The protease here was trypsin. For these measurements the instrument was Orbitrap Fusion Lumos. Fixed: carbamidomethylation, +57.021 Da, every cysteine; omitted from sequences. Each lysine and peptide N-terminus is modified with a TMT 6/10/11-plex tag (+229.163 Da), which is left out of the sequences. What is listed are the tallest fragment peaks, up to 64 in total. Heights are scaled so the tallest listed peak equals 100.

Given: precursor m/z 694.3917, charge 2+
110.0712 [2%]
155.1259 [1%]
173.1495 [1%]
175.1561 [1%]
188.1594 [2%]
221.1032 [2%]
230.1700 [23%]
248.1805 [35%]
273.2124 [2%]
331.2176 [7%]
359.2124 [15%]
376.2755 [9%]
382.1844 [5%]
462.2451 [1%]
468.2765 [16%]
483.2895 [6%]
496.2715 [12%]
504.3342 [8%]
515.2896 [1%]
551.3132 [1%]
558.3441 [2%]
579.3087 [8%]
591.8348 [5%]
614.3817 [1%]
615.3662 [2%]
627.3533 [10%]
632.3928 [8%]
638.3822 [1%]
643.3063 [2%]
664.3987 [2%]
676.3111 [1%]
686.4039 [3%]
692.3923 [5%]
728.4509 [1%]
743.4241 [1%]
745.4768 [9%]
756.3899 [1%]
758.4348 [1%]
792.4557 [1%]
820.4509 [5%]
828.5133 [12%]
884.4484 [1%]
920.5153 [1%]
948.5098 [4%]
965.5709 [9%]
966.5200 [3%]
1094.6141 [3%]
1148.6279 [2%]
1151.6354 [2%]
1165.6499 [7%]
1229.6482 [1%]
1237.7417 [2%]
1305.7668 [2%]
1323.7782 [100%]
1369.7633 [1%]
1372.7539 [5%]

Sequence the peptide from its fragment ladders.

The precursor, m/z 694.3917 with charge state 2+, has neutral mass 1386.769 Da.

y-ion series, C-terminus onward, starting at 19.018 (water plus a proton):
y1 376.2755: +357.2577 = K(+229.16)
y2 504.3342: +128.0587 = Q
y3 632.3928: +128.0586 = Q
y4 745.4768: +113.0840 = L/I
Going from the last y ion to the whole peptide (MH+): 642.30 = a stretch that the mass alone does not identify

The b-ion series, read from the N-terminus, with a start of 1.007 (one proton):
b1 359.2124: +358.2051 = E with the terminal +229.16
b2 496.2715: +137.0591 = H
b3 643.3063: +147.0348 = M(+15.99)
b4 756.3899: +113.0836 = L/I
b5 884.4484: +128.0585 = Q
Delta mass, final b ion to full peptide (MH+ minus water): 485.32 = possibly K(+229.16) + Q (order not shown)

The peptide that matches is EHM(ox)LQQK, with a calculated mass of 1386.770 Da. The masses do not tell L from I, so that choice is not read from the ladders.

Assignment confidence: confident
Fragment assignments: 110.0712 = imm. H, 230.1700 = whole tag, 331.2176 = a1, 359.2124 = b1, 376.2755 = y1, 468.2765 = a2, 483.2895 = y6-CH4SO(2+), 496.2715 = b2, 504.3342 = y2, 515.2896 = y6(2+), 579.3087 = b3-CH4SO, 614.3817 = y3-H2O, 615.3662 = y3-NH3, 632.3928 = y3, 643.3063 = b3, 692.3923 = b4-CH4SO, 728.4509 = y4-NH3, 745.4768 = y4, 756.3899 = b4, 820.4509 = b5-CH4SO, 828.5133 = y5-CH4SO, 884.4484 = b5, 948.5098 = b6-CH4SO, 965.5709 = y6-CH4SO